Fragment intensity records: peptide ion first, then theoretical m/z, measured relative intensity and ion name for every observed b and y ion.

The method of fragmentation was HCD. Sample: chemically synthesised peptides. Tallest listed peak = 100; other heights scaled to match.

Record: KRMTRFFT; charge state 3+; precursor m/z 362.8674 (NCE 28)
120.066|100.0 y(1)+, 259.149|37.8 b(4)++, 267.134|3.8 y(2)+, 337.200|34.9 b(5)++, 410.734|27.9 b(6)++
479.750|23.0 y(7)++, 484.268|42.5 b(7)++, 517.292|3.1 b(4)+, 570.303|5.4 y(4)+, 671.351|5.1 y(5)+
802.392|3.2 y(6)+

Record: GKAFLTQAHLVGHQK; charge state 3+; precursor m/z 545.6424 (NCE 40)
147.113|45.2 y(1)+, 186.124|100.0 b(2)+, 257.161|71.4 b(3)+, 275.171|27.0 y(2)+, 409.735|9.6 y(7)++
412.230|21.3 y(3)+, 445.254|5.0 y(8)++, 469.252|49.2 y(4)+, 559.807|24.9 y(10)++, 568.320|42.1 y(5)+
616.349|11.0 y(11)++, 681.404|33.5 y(6)+, 689.883|9.4 y(12)++, 725.402|13.4 y(13)++, 818.463|35.7 y(7)+
889.500|30.3 y(8)+, 1017.559|6.5 y(9)+, 1118.607|21.3 y(10)+, 1231.691|4.5 y(11)+

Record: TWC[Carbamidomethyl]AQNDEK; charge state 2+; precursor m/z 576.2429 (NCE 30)
147.113|3.7 y(1)+, 276.155|5.9 y(2)+, 288.134|35.8 b(2)+, 391.182|2.6 y(3)+, 432.679|3.3 y(7)++
448.165|3.0 b(3)+, 505.225|9.5 y(4)+, 525.719|4.8 y(8)++, 633.284|8.0 y(5)+, 704.321|30.3 y(6)+
761.304|0.4 b(6)+, 864.352|100.0 y(7)+, 1050.431|2.7 y(8)+

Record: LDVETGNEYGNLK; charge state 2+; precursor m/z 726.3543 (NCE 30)
147.113|19.1 y(1)+, 229.118|85.7 b(2)+, 260.197|7.9 y(2)+, 328.187|29.4 b(3)+, 374.240|6.7 y(3)+
431.261|29.9 y(4)+, 457.229|15.2 b(4)+, 498.243|4.2 y(9)++, 558.277|7.5 b(5)+, 594.325|29.6 y(5)+
612.299|5.4 y(11)++, 723.367|10.1 y(6)+, 837.410|21.3 y(7)+, 894.432|68.6 y(8)+, 995.479|100.0 y(9)+
1124.522|47.3 y(10)+, 1223.590|17.8 y(11)+, 1338.617|10.1 y(12)+

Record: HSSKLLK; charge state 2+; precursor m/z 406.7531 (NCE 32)
147.113|100.0 y(1)+, 225.098|55.2 b(2)+, 260.197|37.5 y(2)+, 277.158|12.5 b(5)++, 312.130|7.6 b(3)+
333.700|11.7 b(6)++, 373.281|17.8 y(3)+, 440.225|26.4 b(4)+, 553.309|30.4 b(5)+, 588.408|16.5 y(5)+
666.393|24.5 b(6)+, 675.440|55.8 y(6)+

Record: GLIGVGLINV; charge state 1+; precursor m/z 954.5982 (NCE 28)
171.113|3.9 b(2)+, 232.129|25.8 y(2)+, 284.197|17.2 b(3)+, 341.218|42.2 b(4)+, 345.213|17.0 y(3)+
440.287|63.6 b(5)+, 458.297|4.3 y(4)+, 497.308|66.7 b(6)+, 515.319|11.3 y(5)+, 610.392|100.0 b(7)+
614.387|7.9 y(6)+, 671.409|18.1 y(7)+, 723.476|37.9 b(8)+, 784.493|11.0 y(8)+, 837.519|7.4 b(9)+